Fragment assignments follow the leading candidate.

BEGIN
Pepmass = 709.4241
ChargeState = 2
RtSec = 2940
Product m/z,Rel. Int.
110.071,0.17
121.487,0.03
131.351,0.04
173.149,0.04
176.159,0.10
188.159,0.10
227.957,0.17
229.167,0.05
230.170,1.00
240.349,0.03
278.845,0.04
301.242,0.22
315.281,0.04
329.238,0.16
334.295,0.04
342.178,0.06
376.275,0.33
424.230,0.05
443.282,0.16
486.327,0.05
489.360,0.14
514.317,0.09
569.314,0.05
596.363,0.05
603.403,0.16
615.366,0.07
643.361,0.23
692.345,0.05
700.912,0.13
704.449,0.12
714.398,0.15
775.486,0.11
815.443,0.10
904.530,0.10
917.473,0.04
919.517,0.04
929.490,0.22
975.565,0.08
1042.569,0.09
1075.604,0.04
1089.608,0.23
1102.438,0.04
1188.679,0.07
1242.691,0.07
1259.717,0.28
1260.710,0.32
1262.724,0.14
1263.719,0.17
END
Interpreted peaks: 376.275 [y1], 489.360 [y2], 603.403 [y3], 704.449 [y4], 775.486 [y5], 904.530 [y6], 975.565 [y7], 1089.608 [y8], 329.238 [b1], 443.282 [b2], 514.317 [b3], 643.361 [b4], 714.398 [b5], 815.443 [b6], 929.490 [b7], 1042.569 [b8], 301.242 [a1], 486.327 [a3], 615.366 [a4], 700.912 [precursor-NH3++], 230.170 [tag ion]
Candidate: [+229.1629]-VNAEATNLK[+229.1629]
Confidence: 0.99
Next best: none in contention
Modified residues: a TMT 6/10/11-plex tag on the N-terminus and a TMT 6/10/11-plex tag on K9; Molecular formula: C56[13C]8H110N14[15N]2O19; Calculated monoisotopic mass: 1416.8342 Da; Error: -0.4 ppm; Share of listed intensity explained: 63%; Cleavages seen: 8 of 8; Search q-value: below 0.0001; Observed mass: 1416.834 Da; Order not fixed by the main ion series: none

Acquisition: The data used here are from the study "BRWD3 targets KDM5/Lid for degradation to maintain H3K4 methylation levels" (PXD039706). This one is from Drosophila melanogaster. Sample details: material: embryos; time: 18-24 h after egg laying; extract: anti-HA immunoprecipitation; mixed conditions: BRWD3-HA IP and Oregon-R control IP, 3 replicates each. The protease used was trypsin. Instrument used: Orbitrap Fusion. Fragmentation used: HCD.